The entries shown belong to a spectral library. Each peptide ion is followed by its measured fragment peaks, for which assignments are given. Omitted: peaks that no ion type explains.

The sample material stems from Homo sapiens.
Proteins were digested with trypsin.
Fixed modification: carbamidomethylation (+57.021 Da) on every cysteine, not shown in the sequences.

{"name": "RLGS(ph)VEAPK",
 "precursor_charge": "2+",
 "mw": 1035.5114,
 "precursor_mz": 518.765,
 "mz_values": [244.165,270.191,315.197,396.232,469.776,495.306,543.308,612.336,624.348,669.367,694.324,695.386,722.326,765.366,775.344,782.442,793.363],
 "intensity_values": [0.05,0.03,0.07,0.09,1.00,0.07,0.05,0.05,0.33,0.03,0.04,0.67,0.28,0.04,0.04,0.12,0.49],
 "label": ["y2","b2","y3","b4-H3PO4","precursor-H3PO4^2","b5-H3PO4","y5","y6-H3PO4","b6-H3PO4","y7-H3PO4","a6","b7-H3PO4","b6","a7","b7-H2O","y8-H3PO4","b7"]}
Reliability: high